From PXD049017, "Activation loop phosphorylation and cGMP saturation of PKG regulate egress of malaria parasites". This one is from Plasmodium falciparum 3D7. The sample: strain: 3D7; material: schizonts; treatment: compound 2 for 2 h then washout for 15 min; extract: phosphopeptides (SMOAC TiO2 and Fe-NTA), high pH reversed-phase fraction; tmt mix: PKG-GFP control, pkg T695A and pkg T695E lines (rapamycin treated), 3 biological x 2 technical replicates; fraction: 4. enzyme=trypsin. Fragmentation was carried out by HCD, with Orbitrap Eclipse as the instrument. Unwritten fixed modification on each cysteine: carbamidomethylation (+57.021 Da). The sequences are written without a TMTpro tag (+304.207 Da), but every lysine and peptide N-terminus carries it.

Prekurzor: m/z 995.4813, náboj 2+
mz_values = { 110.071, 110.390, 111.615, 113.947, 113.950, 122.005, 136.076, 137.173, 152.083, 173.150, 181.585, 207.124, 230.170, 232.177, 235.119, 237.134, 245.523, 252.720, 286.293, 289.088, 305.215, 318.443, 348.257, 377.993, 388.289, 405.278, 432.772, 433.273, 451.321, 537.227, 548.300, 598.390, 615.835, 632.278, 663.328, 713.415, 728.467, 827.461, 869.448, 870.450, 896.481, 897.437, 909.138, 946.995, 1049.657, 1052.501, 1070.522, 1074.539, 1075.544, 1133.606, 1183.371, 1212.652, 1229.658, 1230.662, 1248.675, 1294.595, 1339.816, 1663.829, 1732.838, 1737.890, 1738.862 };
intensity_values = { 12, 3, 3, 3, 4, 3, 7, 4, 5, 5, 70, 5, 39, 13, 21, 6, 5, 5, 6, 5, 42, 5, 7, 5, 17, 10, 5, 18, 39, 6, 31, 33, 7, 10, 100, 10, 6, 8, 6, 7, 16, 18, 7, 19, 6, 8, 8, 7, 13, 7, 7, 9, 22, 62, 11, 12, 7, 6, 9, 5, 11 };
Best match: QDDPHVS[Phospho]NDFK
Confidence: secure
Modifications: phosphorylation on S7 | Error: -0.5 ppm | Backbone bonds with an ion: 8 of 10 | Protein: Major facilitator superfamily-related transporter, putative (PF3D7_0614300, C6KSY4) | Order taken from the database: P4-H5, V6-S7
Fragment assignments: 451.32 is y1+, 598.39 is y2+, 713.42 is y3+, 827.46 is y4+, 433.27 is b1+, 548.30 is b2+, 663.33 is b3+, 897.44 is b5+, 896.48 is y5-H3PO4+, 1229.66 is y8-H3PO4+, 1294.60 is b9-H3PO4+, 405.28 is a1+, 869.45 is a5+, 110.07 is immonium H, 305.22 is tag ion